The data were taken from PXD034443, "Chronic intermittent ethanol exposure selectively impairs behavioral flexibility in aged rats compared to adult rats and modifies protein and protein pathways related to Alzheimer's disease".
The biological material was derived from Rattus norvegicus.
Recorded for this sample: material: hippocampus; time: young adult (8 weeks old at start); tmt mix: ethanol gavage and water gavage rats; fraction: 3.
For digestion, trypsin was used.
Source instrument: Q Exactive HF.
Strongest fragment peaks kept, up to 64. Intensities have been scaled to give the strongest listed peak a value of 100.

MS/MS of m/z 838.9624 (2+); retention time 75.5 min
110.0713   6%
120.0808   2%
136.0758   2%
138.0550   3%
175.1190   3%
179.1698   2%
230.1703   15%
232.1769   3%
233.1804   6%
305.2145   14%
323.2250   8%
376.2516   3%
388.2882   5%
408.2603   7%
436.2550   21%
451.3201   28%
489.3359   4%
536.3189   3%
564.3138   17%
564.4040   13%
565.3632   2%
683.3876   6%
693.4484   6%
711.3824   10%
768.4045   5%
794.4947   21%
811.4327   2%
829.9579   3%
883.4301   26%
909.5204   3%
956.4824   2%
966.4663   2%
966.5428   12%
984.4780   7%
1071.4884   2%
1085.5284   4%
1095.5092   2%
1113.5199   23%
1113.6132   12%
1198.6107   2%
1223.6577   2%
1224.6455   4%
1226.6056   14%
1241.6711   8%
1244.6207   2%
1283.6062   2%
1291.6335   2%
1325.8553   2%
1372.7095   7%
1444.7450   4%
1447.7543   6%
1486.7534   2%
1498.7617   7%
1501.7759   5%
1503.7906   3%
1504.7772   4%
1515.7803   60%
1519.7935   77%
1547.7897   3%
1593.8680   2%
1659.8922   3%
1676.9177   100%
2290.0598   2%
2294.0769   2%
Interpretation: [+304.2071]-MQFGDTEIK[+304.2071] (99%)
Intensity explained: 59%
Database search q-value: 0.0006
Order not shown by the fragments: none
Peaks accounted for:
imm(F) 120.0808
tag ion 305.2145
a_1 408.2603
b_1 436.2550
y_1 451.3201
a_2 536.3189
b_2 564.3138
y_2 564.4040
a_3 683.3876
y_3 693.4484
b_3 711.3824
b_4 768.4045
y_4 794.4947
prec-H2O²⁺ 829.9579
b_5 883.4301
y_5 909.5204
a_6 956.4824
b_6-H2O 966.4663
y_6 966.5428
b_6 984.4780
a_7 1085.5284
b_7-H2O 1095.5092
b_7 1113.5199
y_7 1113.6132
a_8 1198.6107
y_8-H2O 1223.6577
y_8-NH3 1224.6455
b_8 1226.6056
y_8 1241.6711
prec 1676.9177